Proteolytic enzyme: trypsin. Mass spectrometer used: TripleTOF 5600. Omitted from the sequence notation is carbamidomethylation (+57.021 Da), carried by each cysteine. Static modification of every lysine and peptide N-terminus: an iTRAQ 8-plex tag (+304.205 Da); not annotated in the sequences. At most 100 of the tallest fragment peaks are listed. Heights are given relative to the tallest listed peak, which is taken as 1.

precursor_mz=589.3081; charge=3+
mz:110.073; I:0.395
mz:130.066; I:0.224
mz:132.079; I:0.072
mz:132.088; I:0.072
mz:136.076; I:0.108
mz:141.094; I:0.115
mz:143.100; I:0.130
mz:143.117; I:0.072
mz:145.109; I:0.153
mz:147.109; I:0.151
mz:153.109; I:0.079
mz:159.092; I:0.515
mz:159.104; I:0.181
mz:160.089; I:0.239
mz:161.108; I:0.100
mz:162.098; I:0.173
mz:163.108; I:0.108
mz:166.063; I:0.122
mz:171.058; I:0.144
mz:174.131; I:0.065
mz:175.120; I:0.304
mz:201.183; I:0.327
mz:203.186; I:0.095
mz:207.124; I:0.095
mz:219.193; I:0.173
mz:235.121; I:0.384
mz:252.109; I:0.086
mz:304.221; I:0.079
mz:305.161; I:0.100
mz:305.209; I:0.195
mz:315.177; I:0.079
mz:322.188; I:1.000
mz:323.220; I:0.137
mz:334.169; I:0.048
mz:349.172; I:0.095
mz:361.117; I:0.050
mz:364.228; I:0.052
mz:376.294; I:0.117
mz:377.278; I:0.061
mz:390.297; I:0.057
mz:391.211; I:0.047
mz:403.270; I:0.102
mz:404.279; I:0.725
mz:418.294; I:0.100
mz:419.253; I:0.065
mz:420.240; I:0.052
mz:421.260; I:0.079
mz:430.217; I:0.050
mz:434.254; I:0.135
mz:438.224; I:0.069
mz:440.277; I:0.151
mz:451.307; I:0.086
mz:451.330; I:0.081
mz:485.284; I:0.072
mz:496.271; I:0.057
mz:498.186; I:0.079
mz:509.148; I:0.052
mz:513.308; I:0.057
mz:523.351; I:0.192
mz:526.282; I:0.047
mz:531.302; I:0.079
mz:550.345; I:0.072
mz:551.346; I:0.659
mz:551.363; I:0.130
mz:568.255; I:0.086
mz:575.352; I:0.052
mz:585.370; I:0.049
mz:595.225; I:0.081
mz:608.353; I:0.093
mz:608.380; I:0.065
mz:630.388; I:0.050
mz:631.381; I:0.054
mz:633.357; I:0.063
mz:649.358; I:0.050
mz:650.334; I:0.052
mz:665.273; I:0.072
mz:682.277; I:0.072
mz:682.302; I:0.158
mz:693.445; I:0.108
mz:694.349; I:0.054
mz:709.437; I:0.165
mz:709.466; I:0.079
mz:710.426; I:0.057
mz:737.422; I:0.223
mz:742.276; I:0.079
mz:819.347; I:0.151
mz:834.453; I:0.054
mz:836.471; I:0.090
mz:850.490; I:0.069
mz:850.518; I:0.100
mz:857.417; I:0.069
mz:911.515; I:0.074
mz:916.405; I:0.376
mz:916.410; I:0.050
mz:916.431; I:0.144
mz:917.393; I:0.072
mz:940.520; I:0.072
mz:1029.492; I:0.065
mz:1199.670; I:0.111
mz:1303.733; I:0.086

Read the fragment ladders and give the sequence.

Charge 3+ and m/z 589.3081 put the neutral mass of the precursor at 1764.902 Da.

Stepping through the y ions from the C-terminus, beginning from water plus a proton (19.018):
y1 175.120: +156.102 = R
y2 322.188: +147.068 = F
y4 568.255: +246.067 = perhaps D + M (order unknown)
y5 682.302: +114.047 = N
y6 819.347: +137.045 = H
y7 916.410: +97.063 = P
y8 1029.492: +113.082 = L/I
Delta mass, final y ion to intact peptide (MH+): 736.42 = an unresolved gap

b ions, from the N-terminus, starting at a proton (1.007):
b1 404.279: +403.272 = V with the terminal +304.21
b2 551.346: +147.067 = F
b3 737.422: +186.076 = W
b4 850.518: +113.096 = L/I

From these steps alone: VFWLPHN[246.067 Da]FR. L is written for L/I.

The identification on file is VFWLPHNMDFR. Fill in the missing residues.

246.067 Da is MD, whose residues add up to 246.067.
Its calculated mass is 1764.908 Da, and the precursor gives 1764.902.

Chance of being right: 99%
Assignments: 110.073 is H immonium, 159.092 is W immonium, 175.120 is y1, 305.161 is y2-NH3, 322.188 is y2, 361.117 is NMD internal, 404.279 is b1, 523.351 is a2, 551.346 is b2, 568.255 is y4, 595.225 is PHNMD internal, 665.273 is y5-NH3, 682.302 is y5, 709.437 is a3, 737.422 is b3, 819.347 is y6, 850.518 is b4, 916.410 is y7, 1029.492 is y8